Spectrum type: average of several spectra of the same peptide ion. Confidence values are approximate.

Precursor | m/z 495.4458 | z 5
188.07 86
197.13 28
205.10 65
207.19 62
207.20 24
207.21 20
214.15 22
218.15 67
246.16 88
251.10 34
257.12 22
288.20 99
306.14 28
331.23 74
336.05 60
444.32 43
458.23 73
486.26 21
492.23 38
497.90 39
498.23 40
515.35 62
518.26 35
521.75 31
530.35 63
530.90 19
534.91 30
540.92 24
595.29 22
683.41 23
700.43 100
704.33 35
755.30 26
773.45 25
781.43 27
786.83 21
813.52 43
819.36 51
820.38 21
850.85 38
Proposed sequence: EDLLH(ph)GGAHKT(ph)NQVLGQALLAK, strong, 90%
Mods: phosphorylation on H5 and phosphorylation on T11
Matched intensity: 25%
Residues whose order the peaks leave open: E1-V14, G16-Q17, A21-K22
Fragment annotation:
* 218.15 = y2+
* 257.12 = int. GQA
* 331.23 = y3+
* 444.32 = y4+
* 515.35 = y5+
* 683.41 = y7-NH3+
* 700.43 = y7+
* 813.52 = y8+

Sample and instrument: The specimen is from Escherichia coli. The method of fragmentation was HCD.